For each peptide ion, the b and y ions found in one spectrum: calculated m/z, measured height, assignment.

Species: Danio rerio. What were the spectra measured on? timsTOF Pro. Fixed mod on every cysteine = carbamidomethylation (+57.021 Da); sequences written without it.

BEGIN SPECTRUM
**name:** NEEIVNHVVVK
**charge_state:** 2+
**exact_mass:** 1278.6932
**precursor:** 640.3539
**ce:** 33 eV
Product m/z & I & label \\
244.093 & 129 & b2 \\
246.181 & 87 & y2 \\
345.250 & 198 & y3 \\
373.135 & 1000 & b3 \\
444.318 & 179 & y4 \\
486.219 & 297 & b4 \\
581.377 & 274 & y5 \\
585.288 & 84 & b5 \\
695.420 & 433 & y6 \\
699.331 & 80 & b6 \\
794.488 & 509 & y7 \\
836.390 & 34 & b7 \\
907.572 & 251 & y8 \\
935.458 & 259 & b8 \\
1034.526 & 61 & b9 \\
1036.615 & 163 & y9 \\
1133.595 & 38 & b10 \\
END SPECTRUM

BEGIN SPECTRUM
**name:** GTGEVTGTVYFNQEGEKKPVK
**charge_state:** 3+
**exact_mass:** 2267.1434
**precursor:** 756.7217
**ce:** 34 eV
Product m/z & I & label \\
343.234 & 508 & y3 \\
345.140 & 1000 & b4 \\
393.248 & 500 & y7²⁺ \\
444.209 & 508 & b5 \\
457.769 & 410 & y8²⁺ \\
471.329 & 320 & y4 \\
521.798 & 385 & y9²⁺ \\
545.257 & 426 & b6 \\
599.424 & 434 & y5 \\
602.278 & 82 & b7 \\
652.354 & 402 & y11²⁺ \\
703.326 & 180 & b8 \\
728.466 & 205 & y6 \\
733.886 & 459 & y12²⁺ \\
783.420 & 484 & y13²⁺ \\
785.488 & 295 & y7 \\
833.944 & 74 & y14²⁺ \\
862.454 & 500 & y15²⁺ \\
912.978 & 787 & y16²⁺ \\
914.531 & 254 & y8 \\
962.512 & 492 & y17²⁺ \\
963.466 & 205 & b18²⁺ \\
1027.034 & 443 & y18²⁺ \\
1042.589 & 82 & y9 \\
1055.544 & 582 & y19²⁺ \\
1156.632 & 156 & y10 \\
1303.700 & 172 & y11 \\
1466.764 & 107 & y12 \\
END SPECTRUM

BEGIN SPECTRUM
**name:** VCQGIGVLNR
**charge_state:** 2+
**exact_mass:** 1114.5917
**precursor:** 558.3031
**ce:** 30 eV
Product m/z & I & label \\
260.106 & 349 & b2 \\
289.162 & 102 & y2 \\
388.165 & 260 & b3 \\
402.246 & 255 & y3 \\
445.186 & 213 & b4 \\
501.314 & 94 & y4 \\
558.270 & 298 & b5 \\
558.336 & 1000 & y5 \\
615.292 & 183 & b6 \\
671.420 & 174 & y6 \\
728.441 & 430 & y7 \\
856.500 & 136 & y8 \\
1016.531 & 149 & y9 \\
END SPECTRUM

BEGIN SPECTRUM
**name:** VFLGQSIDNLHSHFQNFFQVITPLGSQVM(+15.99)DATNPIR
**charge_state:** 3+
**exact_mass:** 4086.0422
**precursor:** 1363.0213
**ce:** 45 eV
Product m/z & I & label \\
385.256 & 854 & y3 \\
499.299 & 188 & y4 \\
600.346 & 188 & y5 \\
632.340 & 625 & b6 \\
860.451 & 271 & b8 \\
992.987 & 875 & b17²⁺ \\
1180.085 & 417 & b20²⁺ \\
1236.627 & 708 & b21²⁺ \\
1304.626 & 1000 & y12 \\
1392.219 & 646 & b24²⁺ \\
END SPECTRUM

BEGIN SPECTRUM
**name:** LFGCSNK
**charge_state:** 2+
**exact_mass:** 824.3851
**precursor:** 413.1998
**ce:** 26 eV
Product m/z & I & label \\
261.156 & 416 & y2 \\
261.160 & 335 & b2 \\
318.181 & 178 & b3 \\
348.188 & 378 & y3 \\
508.218 & 281 & y4 \\
565.240 & 757 & y5 \\
565.244 & 1000 & b5 \\
712.308 & 286 & y6 \\
END SPECTRUM